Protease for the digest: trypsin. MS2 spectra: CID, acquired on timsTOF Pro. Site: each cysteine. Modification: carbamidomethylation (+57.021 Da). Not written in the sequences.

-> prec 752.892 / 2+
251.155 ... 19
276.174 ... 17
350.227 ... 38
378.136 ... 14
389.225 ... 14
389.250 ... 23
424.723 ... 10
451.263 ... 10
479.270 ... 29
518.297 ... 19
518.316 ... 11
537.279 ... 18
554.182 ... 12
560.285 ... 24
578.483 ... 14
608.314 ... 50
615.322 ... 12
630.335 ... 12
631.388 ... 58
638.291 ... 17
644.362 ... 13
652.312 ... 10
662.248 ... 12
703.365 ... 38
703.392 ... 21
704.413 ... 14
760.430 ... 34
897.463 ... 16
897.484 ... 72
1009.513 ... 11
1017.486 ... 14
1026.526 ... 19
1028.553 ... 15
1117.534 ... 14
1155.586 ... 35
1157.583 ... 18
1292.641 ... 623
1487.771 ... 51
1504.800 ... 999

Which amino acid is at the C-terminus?
Arginine, i.e. R.

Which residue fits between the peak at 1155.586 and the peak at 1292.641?
The spacing comes out at 137.055. That corresponds to histidine (H), residue mass 137.059.

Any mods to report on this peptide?
No, none.

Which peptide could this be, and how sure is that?
  VLHEEHELELTR, probability 99%

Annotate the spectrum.
int LH 251.155 | y2 276.174 | b3 350.227 | y3 389.250 | b4 479.270 | y4 518.297 | b5 608.314 | b10++ 615.322 | y5 631.388 | y11++ 703.365 | y6 760.430 | y7 897.484 | y8-NH3 1009.513 | y8 1026.526 | y9 1155.586 | y10 1292.641 | precursor 1504.800

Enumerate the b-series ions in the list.
b3, b4, b5 and b10.